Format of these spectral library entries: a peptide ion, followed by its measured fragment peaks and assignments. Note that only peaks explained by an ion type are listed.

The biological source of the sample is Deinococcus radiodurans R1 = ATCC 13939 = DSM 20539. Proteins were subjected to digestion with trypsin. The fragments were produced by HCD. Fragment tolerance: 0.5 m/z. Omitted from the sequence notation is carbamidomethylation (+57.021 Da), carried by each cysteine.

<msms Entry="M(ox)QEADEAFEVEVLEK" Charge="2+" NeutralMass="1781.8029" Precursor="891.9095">
<ions>
<peak mz="258.19" rel="21" label="b2-18 or y2-18"/>
<peak mz="259.12" rel="45" label="b2-17"/>
<peak mz="276.19" rel="100" label="y2 or b2"/>
<peak mz="387.16" rel="16" label="b3-18"/>
<peak mz="388.27" rel="17" label="b3-17"/>
<peak mz="389.32" rel="55" label="y3"/>
<peak mz="405.19" rel="68" label="b3"/>
<peak mz="476.32" rel="21" label="b4"/>
<peak mz="488.42" rel="42" label="y4"/>
<peak mz="591.31" rel="25" label="b5"/>
<peak mz="600.36" rel="17" label="y5-17"/>
<peak mz="617.46" rel="46" label="y5"/>
<peak mz="791.50" rel="25" label="b7"/>
<peak mz="845.53" rel="32" label="y7"/>
<peak mz="883.08" rel="23" label="prec-18^2"/>
<peak mz="992.75" rel="70" label="y8"/>
<peak mz="993.75" rel="18" label="y8 isotope"/>
<peak mz="1063.82" rel="50" label="y9"/>
<peak mz="1064.69" rel="18" label="y9 isotope"/>
<peak mz="1067.67" rel="18" label="b9"/>
<peak mz="1192.89" rel="42" label="y10"/>
<peak mz="1307.94" rel="50" label="y11"/>
<peak mz="1309.00" rel="25" label="y11 isotope"/>
<peak mz="1379.02" rel="85" label="y12"/>
<peak mz="1379.97" rel="29" label="y12 isotope"/>
<peak mz="1508.00" rel="70" label="y13"/>
<peak mz="1509.09" rel="27" label="y13 isotope"/>
</ions>
</msms>
Conf.: firm

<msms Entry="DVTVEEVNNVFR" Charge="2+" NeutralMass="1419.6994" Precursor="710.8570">
<ions>
<peak mz="175.14" rel="35" label="y1"/>
<peak mz="187.15" rel="58" label="a2"/>
<peak mz="215.22" rel="38" label="b2"/>
<peak mz="298.25" rel="45" label="b3-18"/>
<peak mz="397.20" rel="18" label="b4-18"/>
<peak mz="421.38" rel="28" label="y3"/>
<peak mz="544.43" rel="29" label="b5"/>
<peak mz="631.42" rel="18" label="y5-18"/>
<peak mz="649.42" rel="40" label="y5"/>
<peak mz="650.49" rel="17" label="y5 isotope"/>
<peak mz="748.62" rel="25" label="y6"/>
<peak mz="877.56" rel="56" label="y7"/>
<peak mz="1006.61" rel="100" label="y8"/>
<peak mz="1105.83" rel="20" label="y9"/>
<peak mz="1206.78" rel="24" label="y10"/>
</ions>
</msms>
Conf.: firm